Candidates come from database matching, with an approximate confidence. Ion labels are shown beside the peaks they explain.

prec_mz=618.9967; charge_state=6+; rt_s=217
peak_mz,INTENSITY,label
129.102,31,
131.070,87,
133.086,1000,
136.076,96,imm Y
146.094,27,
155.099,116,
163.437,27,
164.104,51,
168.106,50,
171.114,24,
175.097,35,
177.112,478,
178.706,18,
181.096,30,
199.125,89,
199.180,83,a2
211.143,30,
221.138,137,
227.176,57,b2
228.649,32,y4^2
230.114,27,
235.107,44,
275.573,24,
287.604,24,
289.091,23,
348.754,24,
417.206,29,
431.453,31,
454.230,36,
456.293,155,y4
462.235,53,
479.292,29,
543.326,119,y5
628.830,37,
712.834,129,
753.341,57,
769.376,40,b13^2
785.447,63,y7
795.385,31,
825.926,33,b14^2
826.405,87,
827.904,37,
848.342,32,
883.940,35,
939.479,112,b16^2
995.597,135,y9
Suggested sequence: LLAEAFDHFVEHQLINPTFVTQYPIEISPLAR [good, 90%]
PTMs: none
Error: +0.4 ppm
Cleavages seen: 8 of 31
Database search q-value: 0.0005
From protein: Lysine--tRNA ligase (lysS, P56126)
Organism: Helicobacter pylori

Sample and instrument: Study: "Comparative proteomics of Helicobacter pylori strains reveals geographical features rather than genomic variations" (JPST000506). Digestion: trypsin.